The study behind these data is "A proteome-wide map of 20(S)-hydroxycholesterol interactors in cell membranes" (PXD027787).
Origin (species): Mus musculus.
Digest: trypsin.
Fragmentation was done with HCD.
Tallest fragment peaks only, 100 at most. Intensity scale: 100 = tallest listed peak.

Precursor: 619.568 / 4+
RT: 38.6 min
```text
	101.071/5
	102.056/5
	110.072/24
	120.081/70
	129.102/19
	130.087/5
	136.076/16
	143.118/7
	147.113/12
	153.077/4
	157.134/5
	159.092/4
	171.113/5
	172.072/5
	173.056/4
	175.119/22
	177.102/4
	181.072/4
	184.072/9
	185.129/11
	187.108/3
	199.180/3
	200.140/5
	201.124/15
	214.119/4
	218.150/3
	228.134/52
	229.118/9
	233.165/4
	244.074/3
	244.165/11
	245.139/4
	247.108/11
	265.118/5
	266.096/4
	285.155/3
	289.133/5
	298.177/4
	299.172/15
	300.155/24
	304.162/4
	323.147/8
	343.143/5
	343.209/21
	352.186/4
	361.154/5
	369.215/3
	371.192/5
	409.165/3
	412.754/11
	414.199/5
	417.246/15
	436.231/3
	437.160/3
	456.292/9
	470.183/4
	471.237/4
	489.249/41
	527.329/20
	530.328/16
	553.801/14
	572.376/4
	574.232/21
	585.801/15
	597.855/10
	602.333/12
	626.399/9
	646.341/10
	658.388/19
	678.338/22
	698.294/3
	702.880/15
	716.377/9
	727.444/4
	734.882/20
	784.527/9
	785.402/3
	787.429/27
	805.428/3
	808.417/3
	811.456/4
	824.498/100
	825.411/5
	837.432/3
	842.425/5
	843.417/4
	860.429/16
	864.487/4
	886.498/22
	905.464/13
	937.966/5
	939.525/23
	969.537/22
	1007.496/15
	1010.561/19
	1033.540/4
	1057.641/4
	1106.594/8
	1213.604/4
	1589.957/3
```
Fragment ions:
* 175.12 = y1
* 304.16 = y2
* 417.25 = y3
* 530.33 = y4
* 658.39 = y5
* 787.43 = y6
* 886.50 = y7
* 1033.54 = y8
* 585.80 = y9^2+
* 678.34 = y11^2+
* 734.88 = y12^2+
* 808.42 = y13^2+
* 289.13 = b2
* 489.25 = b4
* 602.33 = b5
* 716.38 = b7
* 860.43 = b9
* 1007.50 = b10
* 969.54 = y8-CH4SO
* 1106.59 = y9-CH4SO
* 553.80 = y9-CH4SO^2+
* 646.34 = y11-CH4SO^2+
* 702.88 = y12-CH4SO^2+
* 471.24 = b4-H2O
* 785.40 = b8-H2O
* 842.43 = b9-H2O
* 228.13 = internal IGG
* 299.17 = internal LGQ
* 323.15 = internal GQH
* 343.14 = internal C[Carbamidomethyl]TV-H2O
* 361.15 = internal C[Carbamidomethyl]TV
* 371.19 = internal EQL
* 436.23 = internal LGQH
* 470.18 = internal GQHM[Oxidation]
* 101.07 = Imm-Q
* 102.06 = Imm-E
* 110.07 = Imm-H
* 120.08 = Imm-F
Proposed sequence: KC[Carbamidomethyl]TVIGGSGFLGQHM[Oxidation]VEQLLER (0.99)
Mods: carbamidomethylation on C2 and oxidation on M15
Formula: C106H175N31O33S2
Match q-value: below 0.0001
Taxon: Mus musculus
Measured neutral mass: 2474.243 Da
Order not fixed by the main ion series: K1-C2, T3-V4, S8-G9, G12-Q13